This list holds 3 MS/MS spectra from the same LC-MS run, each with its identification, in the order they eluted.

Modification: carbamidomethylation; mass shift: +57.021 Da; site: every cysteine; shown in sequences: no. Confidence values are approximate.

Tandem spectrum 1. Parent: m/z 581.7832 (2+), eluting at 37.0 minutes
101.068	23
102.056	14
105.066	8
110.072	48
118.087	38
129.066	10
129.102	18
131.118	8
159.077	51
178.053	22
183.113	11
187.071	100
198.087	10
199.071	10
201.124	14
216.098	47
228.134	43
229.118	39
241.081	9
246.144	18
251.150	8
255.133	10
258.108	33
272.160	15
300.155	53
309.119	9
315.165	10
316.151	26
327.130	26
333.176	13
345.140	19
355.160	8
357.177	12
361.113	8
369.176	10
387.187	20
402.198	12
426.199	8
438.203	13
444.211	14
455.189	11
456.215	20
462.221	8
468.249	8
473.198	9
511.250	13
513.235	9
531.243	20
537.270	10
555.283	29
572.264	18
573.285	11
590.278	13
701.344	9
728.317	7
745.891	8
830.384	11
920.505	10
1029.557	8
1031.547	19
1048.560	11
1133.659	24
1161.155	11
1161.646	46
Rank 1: DALSSVQESQV [very high, 99%]
Precursor error: +0.4 ppm
Matched intensity: 64%
Peak identities: E immonium (102.056) | y1 (118.087) | a2 (159.077) | int(LS-H2O) (183.113) | b2 (187.071) | int(SQ-H2O) (198.087) | int(LS) (201.124) | int(SQ) (216.098) | y2-H2O (228.134) | y2-NH3 (229.118) | y2 (246.144) | int(QE) (258.108) | a3 (272.160) | b3 (300.155) | y3-H2O (315.165) | y3-NH3 (316.151) | int(QES-H2O) (327.130) | y3 (333.176) | int(QES) (345.140) | int(VQE) (357.177) | b4-H2O (369.176) | b4 (387.187) | int(SSVQ) (402.198) | y4-H2O (444.211) | b5-H2O (456.215) | y4 (462.221) | int(QESQ) (473.198) | b6-H2O (555.283) | y5-H2O (572.264) | b6 (573.285) | y5 (590.278) | b7 (701.344) | b8 (830.384)

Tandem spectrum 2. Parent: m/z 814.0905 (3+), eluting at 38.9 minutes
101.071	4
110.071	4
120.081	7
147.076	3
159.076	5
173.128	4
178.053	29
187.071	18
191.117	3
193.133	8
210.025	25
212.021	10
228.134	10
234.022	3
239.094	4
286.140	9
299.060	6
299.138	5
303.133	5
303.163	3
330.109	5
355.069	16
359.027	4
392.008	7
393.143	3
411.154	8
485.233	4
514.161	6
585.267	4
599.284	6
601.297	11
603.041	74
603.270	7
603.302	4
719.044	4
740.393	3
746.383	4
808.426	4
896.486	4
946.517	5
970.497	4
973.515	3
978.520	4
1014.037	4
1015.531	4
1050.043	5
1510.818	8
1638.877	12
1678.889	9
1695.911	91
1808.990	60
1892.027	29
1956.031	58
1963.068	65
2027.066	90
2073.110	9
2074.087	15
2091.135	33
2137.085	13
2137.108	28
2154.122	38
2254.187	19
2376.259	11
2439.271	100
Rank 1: GEVQAM[+15.9949]LGQSTEELRVRLASHL [high, 90%]
Precursor error: -1.8 ppm
Matched intensity: 54%
Peak identities: Q immonium (101.071) | H immonium (110.071) | a2 (159.076) | b2 (187.071) | int(VQ) (228.134) | b3 (286.140) | b5 (485.233) | y19+++ (719.044) | y16-NH3++ (896.486) | y17-CH4SO++ (946.517) | y17++ (978.520) | y18++ (1014.037) | y13 (1510.818) | y14 (1638.877) | y15-NH3 (1678.889) | y15 (1695.911) | y16 (1808.990) | y17-CH4SO (1892.027) | y17 (1956.031) | y18-CH4SO (1963.068) | y18 (2027.066) | y19-CH4SO (2091.135) | y19-H2O (2137.108) | y20 (2254.187)

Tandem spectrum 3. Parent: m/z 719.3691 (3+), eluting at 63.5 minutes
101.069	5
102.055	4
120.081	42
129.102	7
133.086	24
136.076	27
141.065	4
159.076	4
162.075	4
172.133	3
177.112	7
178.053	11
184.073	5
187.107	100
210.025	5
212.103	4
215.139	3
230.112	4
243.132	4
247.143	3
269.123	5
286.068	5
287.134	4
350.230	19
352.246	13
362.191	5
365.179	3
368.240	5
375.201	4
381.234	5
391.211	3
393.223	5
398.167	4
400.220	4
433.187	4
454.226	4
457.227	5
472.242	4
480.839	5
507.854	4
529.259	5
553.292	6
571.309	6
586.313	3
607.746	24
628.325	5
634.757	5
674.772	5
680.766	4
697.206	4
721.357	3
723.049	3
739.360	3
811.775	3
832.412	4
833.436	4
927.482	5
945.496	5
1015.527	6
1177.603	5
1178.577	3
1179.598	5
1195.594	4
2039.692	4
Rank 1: AGTELVNFLSYFVELGTQPA [high, 90%]
Precursor error: +0.8 ppm
Matched intensity: 54%
Peak identities: a2 (101.069) | E immonium (102.055) | F immonium (120.081) | Y immonium (136.076) | int(GT-H2O) (141.065) | int(GT) (159.076) | y2 (187.107) | b3-H2O (212.103) | int(EL-CO) (215.139) | b3 (230.112) | int(EL) (243.132) | int(FV) (247.143) | int(GTQ-H2O) (269.123) | int(GTQ) (287.134) | int(NFL) (375.201) | int(SYF) (398.167) | int(LGTQ) (400.220) | b5-H2O (454.226) | b5 (472.242) | b6-H2O (553.292) | b6 (571.309) | y6 (586.313) | b8 (832.412) | b9-H2O (927.482) | b9 (945.496) | b11-H2O (1177.603) | b11-NH3 (1178.577) | b11 (1195.594)

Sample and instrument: Species of origin: Homo sapiens. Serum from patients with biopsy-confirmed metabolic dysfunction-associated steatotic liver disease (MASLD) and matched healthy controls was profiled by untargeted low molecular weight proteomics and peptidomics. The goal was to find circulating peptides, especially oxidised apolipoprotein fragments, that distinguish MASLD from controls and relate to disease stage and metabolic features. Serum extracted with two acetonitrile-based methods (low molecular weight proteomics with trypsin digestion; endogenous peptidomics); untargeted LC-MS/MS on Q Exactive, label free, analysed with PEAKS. Sample details: material: serum. There was no protease digestion in this experiment. The data come from Q Exactive.